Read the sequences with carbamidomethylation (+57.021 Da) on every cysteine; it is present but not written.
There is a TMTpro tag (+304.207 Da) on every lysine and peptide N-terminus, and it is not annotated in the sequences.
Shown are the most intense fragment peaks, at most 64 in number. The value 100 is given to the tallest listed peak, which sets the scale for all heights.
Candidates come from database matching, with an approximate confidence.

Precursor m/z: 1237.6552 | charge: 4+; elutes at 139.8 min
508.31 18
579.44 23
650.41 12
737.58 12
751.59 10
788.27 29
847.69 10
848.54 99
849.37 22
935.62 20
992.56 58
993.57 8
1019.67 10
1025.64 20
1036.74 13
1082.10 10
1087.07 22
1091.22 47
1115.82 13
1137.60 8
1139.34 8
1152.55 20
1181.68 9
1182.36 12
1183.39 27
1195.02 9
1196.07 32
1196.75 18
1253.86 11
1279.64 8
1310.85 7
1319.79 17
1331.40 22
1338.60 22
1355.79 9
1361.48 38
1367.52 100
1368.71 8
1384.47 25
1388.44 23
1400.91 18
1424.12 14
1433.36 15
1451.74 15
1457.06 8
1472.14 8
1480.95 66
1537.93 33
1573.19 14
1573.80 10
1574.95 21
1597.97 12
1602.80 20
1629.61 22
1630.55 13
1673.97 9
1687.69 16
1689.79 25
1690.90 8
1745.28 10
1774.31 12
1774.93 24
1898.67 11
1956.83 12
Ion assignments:
508.31,y2+
579.44,y3+
650.41,y4+
751.59,y5+
848.54,y6+
935.62,y7+
992.56,y8+
1152.55,y9+
1602.80,y13+
1689.79,y14+
1384.47,y25++
1687.69,y28++
1745.28,y29++
1956.83,y34++
1361.48,y36+++
737.58,b1+
1036.74,b4+
1137.60,b5+
1574.95,b10+
788.27,b10++
1091.22,b13++
1196.07,b15++
1388.44,b19++
1424.12,b20++
1537.93,b22++
1025.64,b22+++
1573.80,b23++
1774.93,b27++
1183.39,b27+++
1898.67,b29++
1338.60,b31+++
1367.52,b32+++
1457.06,b35+++
1019.67,b4-NH3+
1472.14,b21-NH3++
1087.07,y19++ or b24+++
849.37,y6+ 13C
993.57,y8+ 13C
1690.90,y14+ 13C
Best candidate: KEGITGPPADSSKPIGPDDAIDALSSDFTCGSPTAAGK
Certainty: very high
Other contenders: n/a
Modified residues: only the fixed ones
Theoretical neutral mass: 4946.5965 Da
Error: -1.0 ppm
Cleavages seen: 23 of 37
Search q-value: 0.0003
From protein: Calpastatin (CAST, P20810)
Species: Homo sapiens
Precursor neutral mass: 4946.592 Da

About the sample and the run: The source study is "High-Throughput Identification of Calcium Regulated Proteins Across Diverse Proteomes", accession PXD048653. Sample species: Homo sapiens. The sample: strain: HEK293T; material: cell lysate, soluble fraction after heating; treatment: thermal gradient 42-62 °C (PISA); fraction: 3. The proteins had been digested by trypsin. Measured on Orbitrap Eclipse (CID). Fragment masses are of low resolution, good to about 0.5 m/z.